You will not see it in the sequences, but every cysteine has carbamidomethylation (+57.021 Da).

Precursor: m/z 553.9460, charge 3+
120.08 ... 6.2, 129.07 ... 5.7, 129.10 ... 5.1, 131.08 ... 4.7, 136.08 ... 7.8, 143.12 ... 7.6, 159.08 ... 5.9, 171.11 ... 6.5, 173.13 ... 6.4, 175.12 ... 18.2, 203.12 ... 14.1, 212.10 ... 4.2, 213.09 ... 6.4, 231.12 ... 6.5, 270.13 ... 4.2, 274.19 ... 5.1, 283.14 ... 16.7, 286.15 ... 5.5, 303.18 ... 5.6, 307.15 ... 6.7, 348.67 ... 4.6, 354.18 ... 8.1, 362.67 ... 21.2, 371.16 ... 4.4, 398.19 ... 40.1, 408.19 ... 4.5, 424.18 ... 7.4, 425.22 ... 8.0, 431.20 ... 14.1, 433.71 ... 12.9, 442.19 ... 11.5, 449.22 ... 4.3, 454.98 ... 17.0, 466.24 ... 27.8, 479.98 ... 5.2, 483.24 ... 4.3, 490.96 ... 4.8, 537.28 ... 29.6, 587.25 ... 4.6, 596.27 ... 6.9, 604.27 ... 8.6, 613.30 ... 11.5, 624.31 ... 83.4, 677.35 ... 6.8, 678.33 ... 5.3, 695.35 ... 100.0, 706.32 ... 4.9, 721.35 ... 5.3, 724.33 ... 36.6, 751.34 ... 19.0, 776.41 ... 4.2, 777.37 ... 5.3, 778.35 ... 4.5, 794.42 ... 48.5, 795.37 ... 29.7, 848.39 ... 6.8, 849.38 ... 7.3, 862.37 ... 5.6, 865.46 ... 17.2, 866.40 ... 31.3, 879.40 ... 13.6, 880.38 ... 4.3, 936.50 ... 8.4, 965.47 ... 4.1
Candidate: APDSAPGQAAVASAYQR
How sure: fairly confident, 95%
Intensity explained: 67%
Protein's organism: Homo sapiens
Measured neutral mass: 1658.816 Da
Fragment ions:
120.08 ... 6.2 <unassigned>, 129.07 ... 5.7 <unassigned>, 129.10 ... 5.1 <unassigned>, 131.08 ... 4.7 <int. SA-CO>, 136.08 ... 7.8 <imm(Y)>, 143.12 ... 7.6 <int. AV-CO>, 159.08 ... 5.9 <int. SA>, 171.11 ... 6.5 <int. AV>, 173.13 ... 6.4 <unassigned>, 175.12 ... 18.2 <y1>, 203.12 ... 14.1 <unassigned>, 212.10 ... 4.2 <unassigned>, 213.09 ... 6.4 <int. PD>, 231.12 ... 6.5 <unassigned>, 270.13 ... 4.2 <unassigned>, 274.19 ... 5.1 <unassigned>, 283.14 ... 16.7 <int. PGQ>, 286.15 ... 5.5 <y2-NH3>, 303.18 ... 5.6 <y2>, 307.15 ... 6.7 <unassigned>, 348.67 ... 4.6 <unassigned>, 354.18 ... 8.1 <int. APGQ>, 362.67 ... 21.2 <unassigned>, 371.16 ... 4.4 <b4>, 398.19 ... 40.1 <unassigned>, 408.19 ... 4.5 <unassigned>, 424.18 ... 7.4 <b5-H2O>, 425.22 ... 8.0 <int. PGQAA>, 431.20 ... 14.1 <unassigned>, 433.71 ... 12.9 <unassigned>, 442.19 ... 11.5 <b5>, 449.22 ... 4.3 <y3-NH3>, 454.98 ... 17.0 <unassigned>, 466.24 ... 27.8 <y3>, 479.98 ... 5.2 <unassigned>, 483.24 ... 4.3 <unassigned>, 490.96 ... 4.8 <unassigned>, 537.28 ... 29.6 <y4>, 587.25 ... 4.6 <unassigned>, 596.27 ... 6.9 <b7>, 604.27 ... 8.6 <unassigned>, 613.30 ... 11.5 <unassigned>, 624.31 ... 83.4 <y5>, 677.35 ... 6.8 <unassigned>, 678.33 ... 5.3 <unassigned>, 695.35 ... 100.0 <y6>, 706.32 ... 4.9 <b8-H2O>, 721.35 ... 5.3 <unassigned>, 724.33 ... 36.6 <b8>, 751.34 ... 19.0 <unassigned>, 776.41 ... 4.2 <y7-H2O>, 777.37 ... 5.3 <unassigned>, 778.35 ... 4.5 <unassigned>, 794.42 ... 48.5 <y7>, 795.37 ... 29.7 <b9>, 848.39 ... 6.8 <b10-H2O>, 849.38 ... 7.3 <b10-NH3>, 862.37 ... 5.6 <unassigned>, 865.46 ... 17.2 <y8>, 866.40 ... 31.3 <b10>, 879.40 ... 13.6 <unassigned>, 880.38 ... 4.3 <unassigned>, 936.50 ... 8.4 <y9>, 965.47 ... 4.1 <b11>

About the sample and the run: In terms of species, the sample is from Homo sapiens. Fragmentation | HCD.